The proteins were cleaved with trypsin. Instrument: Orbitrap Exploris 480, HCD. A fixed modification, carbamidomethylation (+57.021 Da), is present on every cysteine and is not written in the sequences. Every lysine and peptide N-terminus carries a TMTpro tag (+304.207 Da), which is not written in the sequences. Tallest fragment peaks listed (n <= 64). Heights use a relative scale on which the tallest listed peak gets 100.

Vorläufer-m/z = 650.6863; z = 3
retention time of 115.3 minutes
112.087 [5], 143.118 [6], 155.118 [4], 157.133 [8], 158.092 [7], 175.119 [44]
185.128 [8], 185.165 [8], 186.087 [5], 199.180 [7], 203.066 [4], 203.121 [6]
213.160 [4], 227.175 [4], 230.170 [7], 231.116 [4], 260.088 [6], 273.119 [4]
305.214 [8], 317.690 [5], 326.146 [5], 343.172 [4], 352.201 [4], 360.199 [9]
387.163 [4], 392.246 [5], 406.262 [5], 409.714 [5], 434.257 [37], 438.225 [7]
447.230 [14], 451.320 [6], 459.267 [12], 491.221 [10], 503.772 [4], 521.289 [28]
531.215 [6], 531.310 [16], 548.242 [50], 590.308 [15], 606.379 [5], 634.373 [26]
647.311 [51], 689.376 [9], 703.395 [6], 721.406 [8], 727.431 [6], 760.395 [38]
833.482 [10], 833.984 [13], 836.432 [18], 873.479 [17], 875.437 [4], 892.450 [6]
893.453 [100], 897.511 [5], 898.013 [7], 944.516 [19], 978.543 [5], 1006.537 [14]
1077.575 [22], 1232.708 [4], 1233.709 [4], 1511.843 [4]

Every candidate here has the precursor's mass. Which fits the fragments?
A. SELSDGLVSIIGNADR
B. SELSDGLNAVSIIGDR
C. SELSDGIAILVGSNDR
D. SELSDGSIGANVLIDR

C: SELSDGIAILVGSNDR.

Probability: 99%
Labelled peaks: y1 (175.119), y4 (491.221), y5 (548.242), y6 (647.311), y7 (760.395), y8 (873.479), y9 (944.516), b1 (392.246), b2 (521.289), b3 (634.373), b4 (721.406), b5 (836.432), b6 (893.453), b7 (1006.537), b8 (1077.575), y1-NH3 (158.092), y2-NH3 (273.119), y3-NH3 (387.163), y5-NH3 (531.215), b4-H2O (703.395), b6-H2O (875.437), a3 (606.379), a7 (978.543), int(IA-CO) (157.133), int(IA) (185.128), int(LV-CO) (185.165), int(IL-CO) (199.180), int(SD) (203.066), int(LV) (213.160), int(IL) (227.175), int(SDG) (260.088), immonium R-NH3 (112.087), tag ion (305.214)
Apparently also in the isolation window: EPPVLITRPLEDQLVMVGQR (4+, m/z 649.37): y3 (360.199), y4 (459.267), b2 (531.310), y5 (590.308), y6 (689.376), b4 (727.431)